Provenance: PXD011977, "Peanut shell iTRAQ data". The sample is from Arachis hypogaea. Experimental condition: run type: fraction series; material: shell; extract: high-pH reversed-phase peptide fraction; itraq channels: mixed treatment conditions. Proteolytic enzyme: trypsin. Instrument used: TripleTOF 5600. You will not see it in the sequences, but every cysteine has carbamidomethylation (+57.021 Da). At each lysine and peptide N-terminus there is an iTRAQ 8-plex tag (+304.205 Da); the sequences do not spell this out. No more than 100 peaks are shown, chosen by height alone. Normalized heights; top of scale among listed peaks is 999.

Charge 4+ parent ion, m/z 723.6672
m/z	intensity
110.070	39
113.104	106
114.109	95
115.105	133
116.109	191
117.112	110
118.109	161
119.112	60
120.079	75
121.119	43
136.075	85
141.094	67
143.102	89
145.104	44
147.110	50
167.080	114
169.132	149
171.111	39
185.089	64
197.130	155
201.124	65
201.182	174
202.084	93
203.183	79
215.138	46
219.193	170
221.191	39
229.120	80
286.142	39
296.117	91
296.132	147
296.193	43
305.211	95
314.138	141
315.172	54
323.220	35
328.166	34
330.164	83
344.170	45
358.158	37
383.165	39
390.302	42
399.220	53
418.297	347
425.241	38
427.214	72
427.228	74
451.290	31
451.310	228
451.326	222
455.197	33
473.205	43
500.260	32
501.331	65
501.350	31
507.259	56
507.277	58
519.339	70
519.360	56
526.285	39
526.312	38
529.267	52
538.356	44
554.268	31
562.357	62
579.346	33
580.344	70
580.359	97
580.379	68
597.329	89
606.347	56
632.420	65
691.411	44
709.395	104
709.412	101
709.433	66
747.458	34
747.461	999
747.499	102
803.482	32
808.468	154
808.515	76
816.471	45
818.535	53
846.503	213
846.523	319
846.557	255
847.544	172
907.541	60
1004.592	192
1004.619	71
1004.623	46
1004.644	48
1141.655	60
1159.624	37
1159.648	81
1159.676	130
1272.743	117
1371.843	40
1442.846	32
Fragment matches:
| m/z | ion |
|---|---|
| 451.310 | y1+ |
| 580.359 | y2+ |
| 709.395 | y3+ |
| 808.468 | y4+ |
| 907.541 | y5+ |
| 1004.592 | y6+ |
| 418.297 | b1+ |
| 519.339 | b2+ |
| 632.420 | b3+ |
| 747.458 | b4+ |
| 846.523 | b5+ |
| 1159.648 | b8+ |
| 1272.743 | b9+ |
| 1442.846 | b11+ |
| 562.357 | y2-H2O+ |
| 501.331 | b2-H2O+ |
| 1141.655 | b8-H2O+ |
| 390.302 | a1+ |
| 328.166 | internal MPV |
| 330.164 | internal TLD |
| 358.158 | internal VEE |
| 425.241 | internal LDVP |
| 526.285 | internal PSELV |
| 305.211 | intact tag |
| 113.104 | reporter |
| 114.109 | reporter |
| 115.105 | reporter |
| 116.109 | reporter |
| 117.112 | reporter |
| 118.109 | reporter |
| 119.112 | reporter |
| 121.119 | reporter |
Best hit: ITLDVPSELVALSNMPVVEEK
How sure: almost certain
Mods: only the fixed ones
Molecular formula: C115[13C]14H219N29[15N]2O40S
Monoisotopic mass: 2890.6187 Da
Precursor mass error: +7.3 ppm
Intensity explained: 35%
Cleavages seen: 14 of 20